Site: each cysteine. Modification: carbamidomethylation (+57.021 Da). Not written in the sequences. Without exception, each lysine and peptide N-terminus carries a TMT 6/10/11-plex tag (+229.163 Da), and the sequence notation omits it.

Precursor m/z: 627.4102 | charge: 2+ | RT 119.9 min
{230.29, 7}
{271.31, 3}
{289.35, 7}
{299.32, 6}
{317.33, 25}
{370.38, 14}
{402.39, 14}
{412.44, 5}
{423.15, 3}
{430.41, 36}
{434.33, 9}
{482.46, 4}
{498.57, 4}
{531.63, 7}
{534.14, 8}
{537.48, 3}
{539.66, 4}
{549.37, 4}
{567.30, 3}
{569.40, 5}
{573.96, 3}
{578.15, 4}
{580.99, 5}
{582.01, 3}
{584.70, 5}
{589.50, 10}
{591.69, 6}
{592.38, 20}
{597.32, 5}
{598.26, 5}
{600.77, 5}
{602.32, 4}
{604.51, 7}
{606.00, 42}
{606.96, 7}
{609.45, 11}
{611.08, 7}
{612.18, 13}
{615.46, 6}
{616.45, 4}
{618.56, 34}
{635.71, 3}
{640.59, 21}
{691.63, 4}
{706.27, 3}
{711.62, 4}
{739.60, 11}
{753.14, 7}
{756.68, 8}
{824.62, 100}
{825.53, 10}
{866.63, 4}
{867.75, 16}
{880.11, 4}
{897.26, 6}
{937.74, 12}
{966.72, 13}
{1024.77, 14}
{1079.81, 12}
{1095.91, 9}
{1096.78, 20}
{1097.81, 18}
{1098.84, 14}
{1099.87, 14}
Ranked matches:
- SIPIVQVLR (confidence 0.99)
Calculated mass: 1252.8070 Da
Error: -0.9 ppm
Bonds covered: 7 of 8
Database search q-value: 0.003
Source protein: Proprotein convertase subtilisin/kexin type 6 (Pcsk6, F6XJP7)
Protein positions: 502-510
Measured neutral mass: 1252.806 Da
Order not fixed by the main ion series: P3-I4
Fragment matches:
{230.29, 7} ?
{271.31, 3} y2-NH3
{289.35, 7} a1
{299.32, 6} ?
{317.33, 25} b1
{370.38, 14} y3-NH3
{402.39, 14} a2
{412.44, 5} b2-H2O
{423.15, 3} ?
{430.41, 36} b2
{434.33, 9} ?
{482.46, 4} ?
{498.57, 4} ?
{531.63, 7} ?
{534.14, 8} ?
{537.48, 3} ?
{539.66, 4} ?
{549.37, 4} ?
{567.30, 3} ?
{569.40, 5} ?
{573.96, 3} ?
{578.15, 4} ?
{580.99, 5} ?
{582.01, 3} ?
{584.70, 5} ?
{589.50, 10} ?
{591.69, 6} ?
{592.38, 20} ?
{597.32, 5} ?
{598.26, 5} ?
{600.77, 5} ?
{602.32, 4} ?
{604.51, 7} ?
{606.00, 42} ?
{606.96, 7} ?
{609.45, 11} ?
{611.08, 7} ?
{612.18, 13} ?
{615.46, 6} ?
{616.45, 4} ?
{618.56, 34} precursor-H2O²⁺
{635.71, 3} ?
{640.59, 21} b4
{691.63, 4} ?
{706.27, 3} ?
{711.62, 4} a5
{739.60, 11} b5
{753.14, 7} ?
{756.68, 8} ?
{824.62, 100} y7
{825.53, 10} y7 13C
{866.63, 4} ?
{867.75, 16} b6
{880.11, 4} ?
{897.26, 6} ?
{937.74, 12} y8
{966.72, 13} b7
{1024.77, 14} ?
{1079.81, 12} b8
{1095.91, 9} ?
{1096.78, 20} ?
{1097.81, 18} ?
{1098.84, 14} ?
{1099.87, 14} ?

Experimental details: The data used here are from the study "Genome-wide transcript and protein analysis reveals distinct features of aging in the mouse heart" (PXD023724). Material from Mus musculus was analysed. Recorded for this sample: strain: Diversity Outbred; material: heart; mixed in run: 10 mice of ages 6, 12 and 18 months, both sexes. Proteins were subjected to digestion with trypsin. Measured on Orbitrap Fusion (CID). The fragment scans are low resolution (about ±0.5 m/z).